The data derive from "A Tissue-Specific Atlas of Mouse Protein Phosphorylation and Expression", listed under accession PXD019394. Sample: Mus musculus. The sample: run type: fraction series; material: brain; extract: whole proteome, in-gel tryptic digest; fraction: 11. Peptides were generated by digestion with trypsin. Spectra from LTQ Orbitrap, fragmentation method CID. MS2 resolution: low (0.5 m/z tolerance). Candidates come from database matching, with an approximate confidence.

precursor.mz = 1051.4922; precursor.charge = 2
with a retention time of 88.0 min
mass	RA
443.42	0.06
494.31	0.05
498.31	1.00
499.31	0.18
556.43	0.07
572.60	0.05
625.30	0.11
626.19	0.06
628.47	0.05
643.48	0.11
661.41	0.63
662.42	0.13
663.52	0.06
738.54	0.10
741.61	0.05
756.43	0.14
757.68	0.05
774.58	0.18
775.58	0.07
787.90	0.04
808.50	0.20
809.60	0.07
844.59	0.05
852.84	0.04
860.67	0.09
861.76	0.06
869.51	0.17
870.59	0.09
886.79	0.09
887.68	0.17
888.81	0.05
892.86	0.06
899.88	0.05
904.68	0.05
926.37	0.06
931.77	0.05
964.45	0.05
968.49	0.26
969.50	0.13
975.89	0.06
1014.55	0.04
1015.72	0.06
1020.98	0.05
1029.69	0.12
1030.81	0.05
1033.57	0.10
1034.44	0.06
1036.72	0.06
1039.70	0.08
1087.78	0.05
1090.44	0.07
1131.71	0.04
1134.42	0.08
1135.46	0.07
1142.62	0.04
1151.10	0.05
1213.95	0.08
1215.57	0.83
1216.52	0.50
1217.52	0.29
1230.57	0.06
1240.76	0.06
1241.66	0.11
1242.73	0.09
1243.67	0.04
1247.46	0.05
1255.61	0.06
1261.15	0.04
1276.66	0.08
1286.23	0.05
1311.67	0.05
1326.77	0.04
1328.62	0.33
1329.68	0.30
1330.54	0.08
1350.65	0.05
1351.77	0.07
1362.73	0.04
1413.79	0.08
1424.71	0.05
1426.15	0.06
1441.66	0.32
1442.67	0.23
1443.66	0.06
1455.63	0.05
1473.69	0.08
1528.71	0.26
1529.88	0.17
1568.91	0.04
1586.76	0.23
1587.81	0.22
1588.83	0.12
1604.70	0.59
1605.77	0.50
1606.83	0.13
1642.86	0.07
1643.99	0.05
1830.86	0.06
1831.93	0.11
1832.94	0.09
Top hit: ELSMLSLIC(cam)SC(cam)FYPEPR
Confidence: 99%
Calculated mass: 2100.9683 Da
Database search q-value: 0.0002
Protein: Stathmin-2 (Stmn2, P55821)
Species: Mus musculus
Stretches of unproven order: E1-L5, S6-L7, C9-S10, F12-Y13, P14-E15, P16-R17
Annotated peaks: 498.31 y4 | 499.31 y4+i | 556.43 b5-H2O | 643.48 b6-H2O or y5-H2O | 661.41 y5 or b6 | 756.43 b7-H2O | 774.58 b7 | 775.58 b7+i | 808.50 y6 | 809.60 y6+i | 869.51 b8-H2O | 870.59 b8-H2O+i | 887.68 b8 | 888.81 b8+i | 968.49 y7 | 969.50 y7+i | 1215.57 y9 | 1216.52 y9+i | 1276.66 b11-H2O | 1311.67 y10-NH3 | 1328.62 y10 | 1329.68 y10+i | 1441.66 y11 or b12 | 1528.71 y12 | 1529.88 y12+i | 1586.76 b13-H2O | 1587.81 b13-H2O+i | 1604.70 b13 | 1605.77 b13+i | 1830.86 b15